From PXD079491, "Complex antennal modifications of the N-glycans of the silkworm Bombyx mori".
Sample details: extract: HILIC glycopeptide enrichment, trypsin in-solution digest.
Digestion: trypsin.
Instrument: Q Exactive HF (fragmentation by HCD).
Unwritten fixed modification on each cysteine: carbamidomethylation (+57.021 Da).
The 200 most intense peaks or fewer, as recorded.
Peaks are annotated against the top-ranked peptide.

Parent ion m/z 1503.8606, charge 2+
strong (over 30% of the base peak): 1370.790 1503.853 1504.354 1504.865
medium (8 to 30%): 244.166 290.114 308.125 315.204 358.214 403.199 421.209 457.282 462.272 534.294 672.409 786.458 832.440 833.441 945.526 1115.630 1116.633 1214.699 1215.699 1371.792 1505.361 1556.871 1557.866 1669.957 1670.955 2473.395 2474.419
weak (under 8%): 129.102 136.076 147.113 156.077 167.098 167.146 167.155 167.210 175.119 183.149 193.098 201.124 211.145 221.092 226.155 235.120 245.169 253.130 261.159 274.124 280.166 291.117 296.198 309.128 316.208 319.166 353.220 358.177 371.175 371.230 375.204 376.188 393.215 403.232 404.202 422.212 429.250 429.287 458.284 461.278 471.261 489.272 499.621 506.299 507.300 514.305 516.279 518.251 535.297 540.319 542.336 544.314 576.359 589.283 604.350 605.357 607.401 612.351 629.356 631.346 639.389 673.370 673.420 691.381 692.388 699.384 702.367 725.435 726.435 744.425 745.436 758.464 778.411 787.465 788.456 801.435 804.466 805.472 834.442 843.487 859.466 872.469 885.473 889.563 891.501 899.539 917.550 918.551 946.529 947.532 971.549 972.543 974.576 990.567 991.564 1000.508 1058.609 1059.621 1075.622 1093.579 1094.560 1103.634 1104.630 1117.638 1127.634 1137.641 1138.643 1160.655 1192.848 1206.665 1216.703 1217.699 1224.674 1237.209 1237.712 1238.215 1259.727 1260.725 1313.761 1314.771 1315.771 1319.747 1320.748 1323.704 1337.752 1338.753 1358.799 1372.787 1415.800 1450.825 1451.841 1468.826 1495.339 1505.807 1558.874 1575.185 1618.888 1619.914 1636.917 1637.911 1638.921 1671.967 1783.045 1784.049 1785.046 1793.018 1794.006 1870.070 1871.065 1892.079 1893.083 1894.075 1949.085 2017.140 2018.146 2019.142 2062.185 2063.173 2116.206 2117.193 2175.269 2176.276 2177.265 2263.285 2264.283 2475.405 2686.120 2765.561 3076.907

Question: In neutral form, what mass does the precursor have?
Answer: 3005.707 Da, found by subtracting 1.00728 from the m/z and multiplying the difference by 2.

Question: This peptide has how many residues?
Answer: Number of residues: 27.

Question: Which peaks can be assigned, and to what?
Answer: [(147.113, "y1+ +K"), (244.166, "y2+ +P"), (315.204, "y3+ +A"), (462.272, "y4+ +F"), (672.409, "y6+ +PI"), (832.440, "y7+ +C"), (945.526, "y8+ +I"), (1058.609, "y9+ +I"), (1115.630, "y10+ +G"), (1214.699, "y11+ +V"), (1313.761, "y12+ +V"), (1370.790, "y13+ +G"), (1556.871, "y14+ +W"), (1669.957, "y15+ +L"), (1783.045, "y16+ +I"), (1870.070, "y17+ +S"), (2017.140, "y18+ +F"), (2116.206, "y19+ +V"), (2263.285, "y20+ +F"), (2473.395, "y22+ +PI"), (1237.209, "y22++"), (221.092, "b2+ +GY"), (308.125, "b3+ +S"), (421.209, "b4+ +L"), (534.294, "b5+ +I"), (631.346, "b6+ +P"), (744.425, "b7+ +I"), (891.501, "b8+ +F"), (990.567, "b9+ +V"), (1137.641, "b10+ +F"), (1224.674, "b11+ +S"), (1337.752, "b12+ +I"), (1450.825, "b13+ +L"), (1636.917, "b14+ +W"), (1793.018, "b16+ +GV"), (1892.079, "b17+ +V"), (1949.085, "b18+ +G"), (2062.185, "b19+ +I"), (2175.269, "b20+ +I"), (129.102, "y1-H2O+"), (226.155, "y2-H2O+"), (290.114, "b3-H2O+"), (403.199, "b4-H2O+"), (516.279, "b5-H2O+"), (1206.665, "b11-H2O+"), (1319.747, "b12-H2O+"), (193.098, "a2+"), (393.215, "a4+"), (506.299, "a5+"), (1495.339, "p-NH3++"), (1503.853, "p++"), (183.149, "internal IP-CO"), (201.124, "internal SL"), (211.145, "internal IP"), (261.159, "internal IF"), (274.124, "internal IC"), (358.214, "internal PIF"), (371.175, "internal ICP"), (429.250, "internal PIFA"), (457.282, "internal PIFV"), (461.278, "internal FSIL"), (507.300, "internal IFVF"), (604.350, "internal PIFVF"), (691.381, "internal PIFVFS"), (136.076, "imm Y"), (245.169, "y2+ iso1"), (291.117, "b3-H2O+ iso1"), (309.128, "b3+ iso1"), (316.208, "y3+ iso1"), (404.202, "b4-H2O+ iso1"), (422.212, "b4+ iso1"), (458.284, "internal PIFV iso1"), (535.297, "b5+ iso1"), (605.357, "internal PIFVF iso1"), (692.388, "internal PIFVFS iso1"), (833.441, "y7+ iso1"), (834.442, "y7+ iso2"), (946.529, "y8+ iso1"), (947.532, "y8+ iso2"), (991.564, "b9+ iso1"), (1059.621, "y9+ iso1"), (1116.633, "y10+ iso1"), (1117.638, "y10+ iso2"), (1138.643, "b10+ iso1"), (1215.699, "y11+ iso1"), (1216.703, "y11+ iso2"), (1217.699, "y11+ iso3"), (1237.712, "y22++ iso1"), (1238.215, "y22++ iso2"), (1314.771, "y12+ iso1"), (1315.771, "y12+ iso2"), (1320.748, "b12-H2O+ iso1"), (1338.753, "b12+ iso1"), (1371.792, "y13+ iso1"), (1372.787, "y13+ iso2"), (1504.354, "p++ iso1"), (1504.865, "p++ iso2"), (1505.361, "p++ iso3"), (1557.866, "y14+ iso1"), (1558.874, "y14+ iso2"), (1637.911, "b14+ iso1"), (1638.921, "b14+ iso2"), (1670.955, "y15+ iso1"), (1671.967, "y15+ iso2"), (1784.049, "y16+ iso1"), (1785.046, "y16+ iso2"), (1794.006, "b16+ iso1"), (1871.065, "y17+ iso1"), (1893.083, "b17+ iso1"), (1894.075, "b17+ iso2"), (2018.146, "y18+ iso1"), (2019.142, "y18+ iso2"), (2063.173, "b19+ iso1"), (2117.193, "y19+ iso1"), (2176.276, "b20+ iso1"), (2177.265, "b20+ iso2"), (2264.283, "y20+ iso1")]

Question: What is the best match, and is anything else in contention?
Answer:
#1 GYSLIPIFVFSILWGVVGIICPIFAPK [99%]

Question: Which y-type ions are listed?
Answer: y1, y2, y3, y4, y6, y7, y8, y9, y10, y11, y12, y13, y14, y15, y16, y17, y18, y19, y20 and y22.